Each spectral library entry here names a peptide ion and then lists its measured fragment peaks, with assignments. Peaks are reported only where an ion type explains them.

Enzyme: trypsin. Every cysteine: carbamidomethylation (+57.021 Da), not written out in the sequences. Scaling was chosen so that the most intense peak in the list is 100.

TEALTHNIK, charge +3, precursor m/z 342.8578
74.060   52 (y1 2+)
84.044   32 (immonium E-H2O)
84.081   44 (immonium K-NH3)
86.096   100 (immonium L/I)
102.055   14 (immonium E)
110.071   22 (immonium H)
129.102   50 (y1-H2O)
130.086   20 (y1-NH3)
147.113   24 (y1)
157.134   44 (int(AL-CO))
173.092   7 (int(EA-CO))
183.076   6 (int(EA-H2O))
185.128   13 (int(AL))
201.087   7 (int(EA))
203.103   33 (a2)
231.097   9 (b2)
239.114   13 (int(TH))
243.170   32 (y2-NH3)
252.108   9 (int(HN))
256.153   6 (y4 2+)
306.676   9 (y5 2+)
353.156   9 (int(THN))
363.216   6 (y6 2+)
374.239   15 (y3)
466.239   11 (int(LTHN))
511.296   13 (y4)
612.346   25 (y5)
Reliability: 0.99

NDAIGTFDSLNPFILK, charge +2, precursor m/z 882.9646
129.102   5 (y1-H2O)
130.086   3 (y1-NH3)
147.113   7 (y1)
157.133   3 (int(AI-CO))
185.129   4 (int(AI))
202.083   4 (a2)
213.051   5 (b2-NH3)
217.134   3 (int(PF-CO))
230.077   74 (b2)
245.129   7 (int(PF))
260.197   11 (y2)
273.120   9 (a3)
283.104   4 (b3-H2O)
284.088   9 (b3-NH3)
301.114   100 (b3)
358.213   9 (int(PFI))
359.173   2 (int(NPF))
373.281   6 (y3)
386.204   2 (a4)
414.198   5 (b4)
471.296   3 (int(PFIL))
472.257   2 (int(LNPF))
617.403   35 (y5)
731.447   12 (y6)
844.528   4 (y7)
931.562   10 (y8)
1046.593   14 (y9)
1193.660   11 (y10)
1294.705   4 (y11)
1295.715   6 (y11 M+1)
1333.718   5 (y12-H2O)
1351.728   33 (y12)
1464.804   4 (y13)
1465.801   5 (y13 M+1)
Reliability: 0.99

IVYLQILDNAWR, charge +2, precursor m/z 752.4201
136.076   100 (immonium Y)
175.119   27 (y1)
185.165   97 (a2)
213.160   98 (b2)
227.176   4 (int(IL))
235.144   4 (int(VY-CO))
242.151   18 (int(LQ))
249.160   40 (int(YL-CO))
263.138   10 (int(VY))
277.155   23 (int(YL))
355.234   9 (int(LQI))
361.197   13 (y2)
376.223   56 (b3)
405.212   22 (int(YLQ))
461.313   4 (a4)
489.305   4 (b4)
546.278   52 (y4)
617.364   8 (b5)
661.309   30 (y5)
774.389   71 (y6)
887.473   73 (y7)
997.515   4 (y8-H2O)
998.511   23 (y8-NH3)
1015.535   59 (y8)
1128.615   35 (y9)
1291.678   37 (y10)
Reliability: 0.99

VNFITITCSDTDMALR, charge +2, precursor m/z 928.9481
175.119   8 (y1)
214.118   100 (b2)
234.123   13 (int(NF-CO))
262.118   16 (int(NF))
361.186   57 (b3)
706.353   15 (y6)
1068.446   41 (y9)
1169.495   95 (y10)
1282.585   43 (y11)
1283.588   46 (y11 M+1)
1383.622   66 (y12)
Reliability: 0.99

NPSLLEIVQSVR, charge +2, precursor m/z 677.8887
157.097   6 (int(PS-CO))
167.081   8 (int(PS-H2O))
173.129   11 (int(SL-CO))
175.118   19 (y1)
184.108   15 (a2)
185.092   16 (int(PS))
195.076   31 (b2-NH3)
199.180   10 (int(LL-CO))
201.123   9 (int(SL))
212.103   68 (b2)
215.139   9 (int(LE-CO))
227.175   7 (int(LL))
243.133   13 (int(LE))
280.165   14 (int(PSL-H2O))
281.124   63 (b3-H2O)
282.105   15 (b3-NH3)
298.176   14 (int(PSL))
299.135   12 (b3)
361.219   14 (y3)
394.208   23 (b4-H2O)
395.191   15 (b4-NH3)
412.219   7 (b4)
489.278   25 (y4)
508.276   8 (b5-NH3)
525.300   6 (b5)
588.345   49 (y5)
654.346   6 (b6)
701.429   55 (y6)
830.472   100 (y7)
943.556   100 (y8)
1056.640   52 (y9)
1143.672   27 (y10)
Reliability: 0.99